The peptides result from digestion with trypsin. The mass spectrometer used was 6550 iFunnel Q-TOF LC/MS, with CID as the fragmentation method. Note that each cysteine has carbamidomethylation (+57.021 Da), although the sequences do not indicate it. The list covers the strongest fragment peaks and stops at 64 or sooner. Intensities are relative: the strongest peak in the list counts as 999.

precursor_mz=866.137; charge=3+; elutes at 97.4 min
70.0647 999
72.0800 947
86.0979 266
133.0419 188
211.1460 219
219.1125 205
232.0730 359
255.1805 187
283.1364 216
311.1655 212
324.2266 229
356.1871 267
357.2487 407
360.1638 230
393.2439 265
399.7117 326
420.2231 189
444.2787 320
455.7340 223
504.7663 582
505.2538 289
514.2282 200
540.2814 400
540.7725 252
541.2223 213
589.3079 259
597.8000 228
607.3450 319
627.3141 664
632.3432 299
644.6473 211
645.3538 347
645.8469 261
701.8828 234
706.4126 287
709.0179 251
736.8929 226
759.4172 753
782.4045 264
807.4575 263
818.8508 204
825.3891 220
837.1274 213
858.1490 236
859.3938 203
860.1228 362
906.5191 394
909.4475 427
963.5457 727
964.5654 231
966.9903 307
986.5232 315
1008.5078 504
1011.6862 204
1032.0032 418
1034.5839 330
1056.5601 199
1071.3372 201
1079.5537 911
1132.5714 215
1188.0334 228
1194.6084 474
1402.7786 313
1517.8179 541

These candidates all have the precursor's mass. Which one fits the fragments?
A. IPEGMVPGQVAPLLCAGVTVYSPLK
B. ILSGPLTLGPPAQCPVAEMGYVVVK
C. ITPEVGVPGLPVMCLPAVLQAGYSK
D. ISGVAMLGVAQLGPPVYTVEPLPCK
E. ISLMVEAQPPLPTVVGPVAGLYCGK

IPEGMVPGQVAPLLCAGVTVYSPLK, choice A.

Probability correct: 0.99
Fragment assignments: 70.0647 [imm(P)]; 72.0800 [imm(V)]; 86.0979 [imm(L/I)]; 133.0419 [imm(C(cam))]; 211.1460 [b2]; 232.0730 [CA internal]; 283.1364 [PGQ internal]; 324.2266 [PLL internal]; 357.2487 [y3]; 444.2787 [y4]; 514.2282 [PEGMV internal]; 589.3079 [y11-NH3(2+)]; 607.3450 [y5]; 627.3141 [b6]; 645.3538 [y12-H2O(2+)]; 645.8469 [y12-NH3(2+)]; 701.8828 [y13-H2O(2+)]; 706.4126 [y6]; 759.4172 [y14(2+)]; 807.4575 [y7]; 860.1228 [precursor-H2O(3+)]; 906.5191 [y8]; 909.4475 [b9]; 963.5457 [y9]; 1008.5078 [b10]; 1034.5839 [y10]; 1079.5537 [b11]; 1194.6084 [y11]; 1402.7786 [b14]; 1517.8179 [y14]